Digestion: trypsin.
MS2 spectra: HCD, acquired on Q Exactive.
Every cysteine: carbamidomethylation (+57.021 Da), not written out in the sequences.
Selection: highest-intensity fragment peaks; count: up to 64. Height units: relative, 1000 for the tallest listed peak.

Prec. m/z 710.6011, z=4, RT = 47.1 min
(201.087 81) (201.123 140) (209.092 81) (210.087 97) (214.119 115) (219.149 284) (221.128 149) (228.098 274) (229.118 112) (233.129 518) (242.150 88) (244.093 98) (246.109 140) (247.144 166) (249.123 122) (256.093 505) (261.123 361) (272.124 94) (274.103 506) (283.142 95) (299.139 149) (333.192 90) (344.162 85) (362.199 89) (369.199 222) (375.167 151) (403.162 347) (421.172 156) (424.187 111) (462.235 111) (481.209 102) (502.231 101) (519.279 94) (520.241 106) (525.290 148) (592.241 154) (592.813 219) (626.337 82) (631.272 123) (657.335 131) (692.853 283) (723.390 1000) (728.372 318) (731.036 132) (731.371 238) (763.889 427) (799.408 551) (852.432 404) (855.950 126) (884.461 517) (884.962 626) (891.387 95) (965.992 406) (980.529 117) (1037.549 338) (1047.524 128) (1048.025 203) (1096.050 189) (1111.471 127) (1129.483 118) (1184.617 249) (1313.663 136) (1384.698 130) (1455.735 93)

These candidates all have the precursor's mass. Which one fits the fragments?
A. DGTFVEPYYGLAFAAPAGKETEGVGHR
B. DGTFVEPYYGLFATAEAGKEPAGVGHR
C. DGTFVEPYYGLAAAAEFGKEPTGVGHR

Answer: C (DGTFVEPYYGLAAAAEFGKEPTGVGHR). Count the b and y ions that match: 14 for A, 13 for B and 30 for C.

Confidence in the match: near certain, 99%
Fragment ions:
  369.199 y3+
  525.290 y5+
  626.337 y6+
  723.390 y7+
  362.199 y7++
  852.432 y8+
  980.529 y9+
  1037.549 y10+
  519.279 y10++
  1184.617 y11+
  592.813 y11++
  1313.663 y12+
  657.335 y12++
  1384.698 y13+
  692.853 y13++
  462.235 y13+++
  1455.735 y14+
  728.372 y14++
  763.889 y15++
  799.408 y16++
  855.950 y17++
  884.461 y18++
  965.992 y19++
  1047.524 y20++
  1096.050 y21++
  731.036 y21+++
  274.103 b3+
  421.172 b4+
  520.241 b5+
  1129.483 b10+
  256.093 b3-H2O+
  403.162 b4-H2O+
  502.231 b5-H2O+
  631.272 b6-H2O+
  891.387 b8-H2O+
  1111.471 b10-H2O+
  246.109 a3+
  201.087 internal AE
  201.123 internal VE-CO
  214.119 internal AAA
  219.149 internal FV-CO
  221.128 internal TF-CO
  229.118 internal VE
  233.129 internal PY-CO
  242.150 internal GLA
  247.144 internal FV
  249.123 internal TF
  261.123 internal PY
  272.124 internal AAE
  333.192 internal FGK
  424.187 internal PYY
  481.209 internal PYYG
  731.371 y21+++ M+1
  884.962 y18++ M+1
  1048.025 y20++ M+1